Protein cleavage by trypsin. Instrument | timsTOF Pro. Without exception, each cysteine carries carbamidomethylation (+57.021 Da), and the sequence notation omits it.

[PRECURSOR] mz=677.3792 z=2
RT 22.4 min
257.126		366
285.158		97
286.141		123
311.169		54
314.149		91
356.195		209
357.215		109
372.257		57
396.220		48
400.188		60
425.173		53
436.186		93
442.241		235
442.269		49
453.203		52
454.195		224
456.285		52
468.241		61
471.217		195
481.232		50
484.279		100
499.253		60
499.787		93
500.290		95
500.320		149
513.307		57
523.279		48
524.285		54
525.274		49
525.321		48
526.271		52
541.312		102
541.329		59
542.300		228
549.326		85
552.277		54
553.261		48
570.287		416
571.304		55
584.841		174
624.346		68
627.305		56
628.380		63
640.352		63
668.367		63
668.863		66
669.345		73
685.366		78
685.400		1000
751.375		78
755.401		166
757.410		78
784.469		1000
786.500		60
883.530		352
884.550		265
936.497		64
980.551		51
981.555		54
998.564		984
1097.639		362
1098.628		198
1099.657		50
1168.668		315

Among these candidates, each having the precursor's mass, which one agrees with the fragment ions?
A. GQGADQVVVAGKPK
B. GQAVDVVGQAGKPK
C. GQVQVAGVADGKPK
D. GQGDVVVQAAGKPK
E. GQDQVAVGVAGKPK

(B)

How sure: high, 99%
Peak identities: 685.400 [y7], 784.469 [y8], 998.564 [y10], 570.287 [b6], 257.126 [b3], 1097.639 [y11], 883.530 [y9], 1168.668 [y12], 454.195 [b5-NH3], 356.195 [b4], 471.217 [b5], 584.841 [y12(2+)], 500.320 [y5], 286.141 [internal-AVD], 285.158 [internal-VGQ], 500.290 [y10(2+) 13C], 499.787 [y10(2+)], 314.149 [internal-GQAG], 549.326 [y11(2+)], 669.345 [b7], 668.863 [precursor-NH3(2+)], 640.352 [y13-NH3(2+)], 668.367 [precursor-H2O(2+)], 628.380 [y6], 372.257 [y3], 552.277 [b6-H2O], 981.555 [y10-NH3], 453.203 [b5-H2O], 980.551 [y10-H2O], 442.269 [y9(2+)], 553.261 [b6-NH3]